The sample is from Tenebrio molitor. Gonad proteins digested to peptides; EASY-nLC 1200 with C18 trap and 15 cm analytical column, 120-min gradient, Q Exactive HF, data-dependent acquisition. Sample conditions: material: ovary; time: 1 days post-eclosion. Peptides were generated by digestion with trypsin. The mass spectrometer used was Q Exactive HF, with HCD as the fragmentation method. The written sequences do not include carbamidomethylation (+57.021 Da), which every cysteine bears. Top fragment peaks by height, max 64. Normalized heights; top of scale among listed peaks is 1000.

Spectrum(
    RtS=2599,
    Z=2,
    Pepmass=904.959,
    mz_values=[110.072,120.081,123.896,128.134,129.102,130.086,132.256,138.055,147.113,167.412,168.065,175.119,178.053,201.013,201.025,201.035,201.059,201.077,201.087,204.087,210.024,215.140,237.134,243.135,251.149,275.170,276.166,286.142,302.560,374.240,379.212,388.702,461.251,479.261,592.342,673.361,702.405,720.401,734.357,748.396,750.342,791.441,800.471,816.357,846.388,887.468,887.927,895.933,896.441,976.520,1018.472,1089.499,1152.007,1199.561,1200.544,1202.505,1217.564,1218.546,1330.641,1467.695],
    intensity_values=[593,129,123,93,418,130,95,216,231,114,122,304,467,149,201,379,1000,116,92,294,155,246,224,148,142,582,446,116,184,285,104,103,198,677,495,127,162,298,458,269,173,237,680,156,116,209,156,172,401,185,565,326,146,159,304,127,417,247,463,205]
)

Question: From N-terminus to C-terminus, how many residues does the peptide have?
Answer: A total of 17 residues.

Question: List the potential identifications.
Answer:
1. EIVHLQAGQCGNQVGAK [99%]

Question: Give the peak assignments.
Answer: 147.113 is y1 +K, 275.170 is y3 +GA, 374.240 is y4 +V, 673.361 is y7 +GNQ, 1018.472 is y10 +GQC, 1089.499 is y11 +A, 1217.564 is y12 +Q, 1330.641 is y13 +L, 1467.695 is y14 +H, 734.357 is y14^2, 243.135 is b2 +EI, 479.261 is b4 +VH, 592.342 is b5 +L, 720.401 is b6 +Q, 791.441 is b7 +A, 976.520 is b9 +GQ, 129.102 is y1-H2O, 130.086 is y1-NH3, 816.357 is y8-NH3, 1200.544 is y12-NH3, 461.251 is b4-H2O, 215.140 is a2, 896.441 is p-NH3^2, 237.134 is int. VH, 251.149 is int. HL, 110.072 is Imm-H

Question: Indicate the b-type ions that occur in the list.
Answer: b2, b4, b5, b6, b7 and b9.

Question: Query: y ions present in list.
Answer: y1, y3, y4, y7, y10, y11, y12, y13 and y14.

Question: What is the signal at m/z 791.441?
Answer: The identity of the m/z 791.441 peak is b7: the first 7 residues (EIVHLQA), charge 1+.